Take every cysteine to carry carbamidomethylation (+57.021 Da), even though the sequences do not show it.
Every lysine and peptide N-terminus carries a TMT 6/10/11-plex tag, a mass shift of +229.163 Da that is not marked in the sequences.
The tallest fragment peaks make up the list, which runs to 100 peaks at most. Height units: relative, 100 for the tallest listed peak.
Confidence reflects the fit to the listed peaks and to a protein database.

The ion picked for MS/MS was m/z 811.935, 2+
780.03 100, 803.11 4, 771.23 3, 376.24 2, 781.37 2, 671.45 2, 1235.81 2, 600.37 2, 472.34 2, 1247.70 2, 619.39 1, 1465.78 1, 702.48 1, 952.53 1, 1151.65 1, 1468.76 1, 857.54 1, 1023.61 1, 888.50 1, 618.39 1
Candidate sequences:
1. LEQAWM[Oxidation]NEK [90%]
Calculated monoisotopic mass: 1621.8540 Da | Bonds covered: 6 of 8 | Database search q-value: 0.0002 | Source protein: DNA replication complex GINS protein SLD5 (GINS4, Q9BRT9) | Protein positions: 30-38 | Taxon: Homo sapiens | Residues whose order the peaks leave open: L1-E2, N7-E8
Matched peaks: {"376.24": "y1 +K", "619.39": "y3 +NE", "472.34": "b2 +LE", "600.37": "b3 +Q", "671.45": "b4 +A", "857.54": "b5 +W", "1247.70": "b8 +M[Oxidation]NE", "803.11": "p-H2O++"}

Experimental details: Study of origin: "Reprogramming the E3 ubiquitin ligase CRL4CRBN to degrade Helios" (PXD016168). Sampled organism(s): Homo sapiens. The sample: run type: fraction series; strain: Jurkat; material: cells; health: T-cell acute lymphoblastic leukemia cell line; time: 4 hours; tmt channels: vehicle (DMSO) x3, ALV1 1 µM, ALV2 1 µM; fraction: 24. Enzyme: trypsin. Mass spectrometer: Orbitrap Fusion Lumos. Fragmentation method: CID. Fragment masses are of low resolution, good to about 0.5 m/z.